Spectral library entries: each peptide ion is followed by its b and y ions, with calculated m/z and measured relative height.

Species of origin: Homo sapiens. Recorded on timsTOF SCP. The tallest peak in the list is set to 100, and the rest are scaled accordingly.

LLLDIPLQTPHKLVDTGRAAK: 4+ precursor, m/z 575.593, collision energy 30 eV
227.175, 72 [b2+]
340.259, 60 [b3+]
455.286, 94 [b4+]
502.310, 48 [y5+]
529.819, 10 [y10++]
568.370, 44 [b5+]
598.349, 76 [y11++]
603.357, 91 [y6+]
646.875, 40 [y12++]
685.414, 32 [b12++]
697.399, 58 [y13++]
718.384, 35 [y7+]
761.428, 62 [y14++]
817.453, 58 [y8+]
817.970, 61 [y15++]
866.497, 100 [y16++]
930.537, 28 [y9+]
980.552, 17 [y18++]
1058.632, 30 [y10+]
1292.743, 55 [y12+]

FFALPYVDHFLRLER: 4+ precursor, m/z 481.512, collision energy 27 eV
295.144, 59 [b2+]
366.181, 26 [b3+]
485.783, 56 [y7++]
592.830, 95 [y9++]
674.362, 100 [y10++]
722.888, 86 [y11++]

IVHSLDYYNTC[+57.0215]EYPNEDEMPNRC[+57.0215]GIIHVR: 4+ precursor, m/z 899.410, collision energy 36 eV
350.219, 77 [b3+]
411.246, 32 [y3+]
414.716, 73 [b7++]
437.251, 27 [b4+]
496.248, 76 [b8++]
524.330, 30 [y4+]
550.335, 32 [b5+]
553.269, 91 [b9++]
603.793, 70 [b10++]
611.335, 53 [y10++]
665.362, 62 [b6+]
676.856, 40 [y11++]
683.808, 39 [b11++]
694.436, 23 [y6+]
741.377, 45 [y12++]
748.330, 45 [b12++]
798.890, 67 [y13++]
828.425, 25 [b7+]
829.861, 37 [b13++]
854.466, 8 [y7+]
863.412, 45 [y14++]
920.433, 40 [y15++]
968.959, 100 [y16++]
991.488, 28 [b8+]
1050.491, 64 [y17++]
1105.531, 27 [b9+]
1115.012, 19 [y18++]
1195.028, 17 [y19++]
1206.579, 6 [b10+]

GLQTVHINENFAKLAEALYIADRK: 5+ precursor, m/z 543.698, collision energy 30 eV
301.685, 51 [y5++]
303.214, 17 [y2+]
383.216, 8 [y6++]
418.241, 54 [y3+]
489.278, 83 [y4+]
602.362, 100 [y5+]
636.346, 45 [b6+]
731.425, 16 [y13++]
749.430, 34 [b7+]
765.425, 30 [y6+]
878.509, 25 [y7+]
949.547, 8 [y8+]

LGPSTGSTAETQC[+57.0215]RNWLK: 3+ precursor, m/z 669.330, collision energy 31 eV
355.198, 55 [b4+]
446.276, 41 [y3+]
456.245, 72 [b5+]
513.267, 61 [b6+]
553.282, 36 [y8++]
600.299, 38 [b7+]
617.803, 63 [y9++]
653.322, 59 [y10++]
703.846, 57 [y11++]
747.362, 53 [y12++]
775.873, 58 [y13++]
826.396, 56 [y14++]
869.912, 100 [y15++]
876.451, 32 [y6+]
918.439, 71 [y16++]
946.950, 10 [y17++]
1004.509, 75 [y7+]
1105.557, 46 [y8+]

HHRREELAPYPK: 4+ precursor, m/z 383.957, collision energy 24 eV
244.166, 69 [y2+]
409.226, 77 [y7++]
423.210, 83 [b6++]
431.226, 38 [b3+]
479.752, 100 [b7++]
515.271, 96 [b8++]
575.319, 27 [y5+]

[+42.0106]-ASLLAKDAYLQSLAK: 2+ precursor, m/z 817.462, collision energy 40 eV
218.150, 56 [y2+]
314.171, 100 [b3+]
331.234, 28 [y3+]
418.266, 24 [y4+]
427.255, 87 [b4+]
498.292, 58 [b5+]
546.325, 58 [y5+]
659.409, 26 [y6+]
741.414, 14 [b7+]
812.451, 5 [b8+]
822.472, 37 [y7+]
893.509, 27 [y8+]
975.515, 25 [b9+]
1008.536, 35 [y9+]
1136.631, 27 [y10+]
1207.668, 17 [y11+]
1320.752, 18 [y12+]